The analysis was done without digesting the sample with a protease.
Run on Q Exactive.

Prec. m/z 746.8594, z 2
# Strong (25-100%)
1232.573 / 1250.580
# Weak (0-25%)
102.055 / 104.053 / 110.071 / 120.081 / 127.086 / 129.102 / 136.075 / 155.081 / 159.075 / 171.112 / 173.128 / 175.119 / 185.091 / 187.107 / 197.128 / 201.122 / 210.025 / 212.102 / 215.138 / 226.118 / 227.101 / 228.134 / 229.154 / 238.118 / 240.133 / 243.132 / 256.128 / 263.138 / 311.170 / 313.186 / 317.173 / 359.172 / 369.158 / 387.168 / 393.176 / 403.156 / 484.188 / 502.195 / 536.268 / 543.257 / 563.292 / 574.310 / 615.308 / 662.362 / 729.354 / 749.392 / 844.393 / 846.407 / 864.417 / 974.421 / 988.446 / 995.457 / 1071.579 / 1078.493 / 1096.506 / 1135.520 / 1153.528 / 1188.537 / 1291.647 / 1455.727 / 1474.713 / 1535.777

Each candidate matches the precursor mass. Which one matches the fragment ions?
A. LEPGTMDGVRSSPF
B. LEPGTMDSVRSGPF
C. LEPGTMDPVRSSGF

Option B: LEPGTMDSVRSGPF.

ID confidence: 99%
Fragment matches: 102.055 imm E; 104.053 imm M; 120.081 imm F; 127.086 int PG-CO; 155.081 int PG; 159.075 int GT; 187.107 int SV; 215.138 a2; 227.101 int EP; 238.118 int PGT-H2O; 243.132 b2; 256.128 int PGT; 263.138 y2; 387.168 int PGTM; 502.195 int PGTMD; 563.292 y5; 662.362 y6; 749.392 y7; 846.407 y8-H2O; 864.417 y8; 995.457 y9; 1078.493 y10-H2O; 1096.506 y10; 1135.520 y11-H2O; 1153.528 y11; 1232.573 y12-H2O; 1250.580 y12